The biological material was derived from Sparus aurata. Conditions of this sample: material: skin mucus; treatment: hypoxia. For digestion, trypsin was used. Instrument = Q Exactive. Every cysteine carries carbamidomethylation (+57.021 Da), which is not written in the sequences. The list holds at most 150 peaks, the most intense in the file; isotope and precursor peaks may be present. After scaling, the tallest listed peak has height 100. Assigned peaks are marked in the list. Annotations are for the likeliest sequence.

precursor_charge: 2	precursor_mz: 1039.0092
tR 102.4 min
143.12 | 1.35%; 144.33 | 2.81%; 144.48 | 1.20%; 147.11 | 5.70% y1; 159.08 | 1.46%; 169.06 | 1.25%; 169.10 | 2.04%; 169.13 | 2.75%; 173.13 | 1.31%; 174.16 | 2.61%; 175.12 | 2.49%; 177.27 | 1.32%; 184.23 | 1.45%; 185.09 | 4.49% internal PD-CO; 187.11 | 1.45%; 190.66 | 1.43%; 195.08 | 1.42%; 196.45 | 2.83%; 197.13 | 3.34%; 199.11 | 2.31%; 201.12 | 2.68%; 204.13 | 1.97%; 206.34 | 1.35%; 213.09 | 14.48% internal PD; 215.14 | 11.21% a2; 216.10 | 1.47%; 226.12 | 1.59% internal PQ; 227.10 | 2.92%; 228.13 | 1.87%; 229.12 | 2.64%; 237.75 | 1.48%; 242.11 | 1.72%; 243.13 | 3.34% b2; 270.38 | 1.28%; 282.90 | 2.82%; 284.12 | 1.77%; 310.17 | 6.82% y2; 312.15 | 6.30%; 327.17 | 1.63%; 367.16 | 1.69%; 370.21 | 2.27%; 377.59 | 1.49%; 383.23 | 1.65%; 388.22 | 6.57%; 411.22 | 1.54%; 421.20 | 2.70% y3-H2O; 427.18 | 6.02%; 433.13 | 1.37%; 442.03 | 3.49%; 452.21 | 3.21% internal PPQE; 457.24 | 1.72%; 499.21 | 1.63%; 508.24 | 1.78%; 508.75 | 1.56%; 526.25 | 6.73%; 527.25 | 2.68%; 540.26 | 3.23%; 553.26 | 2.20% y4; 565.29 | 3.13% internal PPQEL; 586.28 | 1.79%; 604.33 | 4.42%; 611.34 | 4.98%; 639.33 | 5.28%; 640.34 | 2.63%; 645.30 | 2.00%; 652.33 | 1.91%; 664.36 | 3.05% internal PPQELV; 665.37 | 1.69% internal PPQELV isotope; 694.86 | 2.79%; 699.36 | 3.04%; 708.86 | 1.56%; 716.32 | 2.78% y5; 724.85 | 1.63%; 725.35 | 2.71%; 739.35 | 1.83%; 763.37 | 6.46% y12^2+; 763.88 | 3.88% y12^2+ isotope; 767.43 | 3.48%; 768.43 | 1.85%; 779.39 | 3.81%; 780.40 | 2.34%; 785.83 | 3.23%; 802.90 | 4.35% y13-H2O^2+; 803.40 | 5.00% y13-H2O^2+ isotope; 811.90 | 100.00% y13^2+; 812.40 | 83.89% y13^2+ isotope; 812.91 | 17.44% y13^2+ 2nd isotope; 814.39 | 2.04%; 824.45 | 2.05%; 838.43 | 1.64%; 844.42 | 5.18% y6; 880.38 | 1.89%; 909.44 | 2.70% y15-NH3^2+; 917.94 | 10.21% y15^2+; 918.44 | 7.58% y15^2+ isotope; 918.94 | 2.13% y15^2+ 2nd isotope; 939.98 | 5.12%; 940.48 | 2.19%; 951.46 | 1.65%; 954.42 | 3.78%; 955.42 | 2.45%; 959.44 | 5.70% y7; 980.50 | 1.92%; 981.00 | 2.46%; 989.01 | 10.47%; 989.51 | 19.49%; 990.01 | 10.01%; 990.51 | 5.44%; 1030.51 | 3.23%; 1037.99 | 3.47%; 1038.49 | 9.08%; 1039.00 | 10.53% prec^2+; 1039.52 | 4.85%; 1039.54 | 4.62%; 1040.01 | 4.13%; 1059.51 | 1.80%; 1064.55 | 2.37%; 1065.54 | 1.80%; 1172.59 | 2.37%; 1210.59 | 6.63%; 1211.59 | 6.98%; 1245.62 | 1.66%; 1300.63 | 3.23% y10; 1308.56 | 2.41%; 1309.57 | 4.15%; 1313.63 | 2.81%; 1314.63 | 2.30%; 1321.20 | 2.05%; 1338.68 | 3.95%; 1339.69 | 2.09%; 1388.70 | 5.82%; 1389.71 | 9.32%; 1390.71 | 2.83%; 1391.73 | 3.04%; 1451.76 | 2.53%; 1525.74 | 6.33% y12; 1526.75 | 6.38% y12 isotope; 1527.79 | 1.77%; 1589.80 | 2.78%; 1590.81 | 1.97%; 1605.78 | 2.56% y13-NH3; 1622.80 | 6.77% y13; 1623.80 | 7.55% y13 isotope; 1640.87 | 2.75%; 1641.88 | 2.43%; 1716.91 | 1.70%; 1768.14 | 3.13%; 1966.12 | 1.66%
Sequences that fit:
1. EIPDPPQELVDKYNEYK | secure, 99%
Modifications: none; Precursor error: -0.6 ppm; Share of listed intensity explained: 51%; From protein: Apolipoprotein A-II (apoa2, A0A671WM58); Protein positions: 54-70; Species: Sparus aurata; Precursor neutral mass: 2076.004 Da; Termini: one end was not made by the enzyme